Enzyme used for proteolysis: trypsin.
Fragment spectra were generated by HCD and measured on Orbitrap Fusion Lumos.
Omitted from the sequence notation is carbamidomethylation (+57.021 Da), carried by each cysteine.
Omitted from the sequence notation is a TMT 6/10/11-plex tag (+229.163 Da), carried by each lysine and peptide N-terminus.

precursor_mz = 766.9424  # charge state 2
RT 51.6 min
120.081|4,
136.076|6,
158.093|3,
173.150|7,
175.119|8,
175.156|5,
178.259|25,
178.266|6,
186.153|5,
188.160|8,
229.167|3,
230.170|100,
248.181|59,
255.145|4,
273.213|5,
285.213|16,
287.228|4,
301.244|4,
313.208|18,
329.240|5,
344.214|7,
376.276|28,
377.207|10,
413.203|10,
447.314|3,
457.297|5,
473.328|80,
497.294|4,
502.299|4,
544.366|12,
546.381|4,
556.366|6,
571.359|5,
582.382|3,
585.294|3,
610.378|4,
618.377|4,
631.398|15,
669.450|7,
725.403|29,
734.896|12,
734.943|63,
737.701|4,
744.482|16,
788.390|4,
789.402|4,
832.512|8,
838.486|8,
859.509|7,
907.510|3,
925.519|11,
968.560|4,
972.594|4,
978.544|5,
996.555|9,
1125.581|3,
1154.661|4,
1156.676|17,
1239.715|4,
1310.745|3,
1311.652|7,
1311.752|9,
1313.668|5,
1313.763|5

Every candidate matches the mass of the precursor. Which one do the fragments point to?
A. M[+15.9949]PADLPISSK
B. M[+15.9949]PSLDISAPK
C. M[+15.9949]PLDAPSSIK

It is B, M[+15.9949]PSLDISAPK. Match counts for b and y ions: 3 for A, 10 for B and 3 for C.

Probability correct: 0.99
Annotation: 230.170: intact tag; 376.276: y(1); 377.207: b(1); 413.203: PSLD internal; 473.328: y(2); 497.294: b(3)-CH4SO; 544.366: y(3); 610.378: b(4)-CH4SO; 631.398: y(4); 725.403: b(5)-CH4SO; 734.943: precursor-CH4SO++; 744.482: y(5); 789.402: b(5); 838.486: b(6)-CH4SO; 859.509: y(6); 925.519: b(7)-CH4SO; 972.594: y(7); 996.555: b(8)-CH4SO; 1156.676: y(9)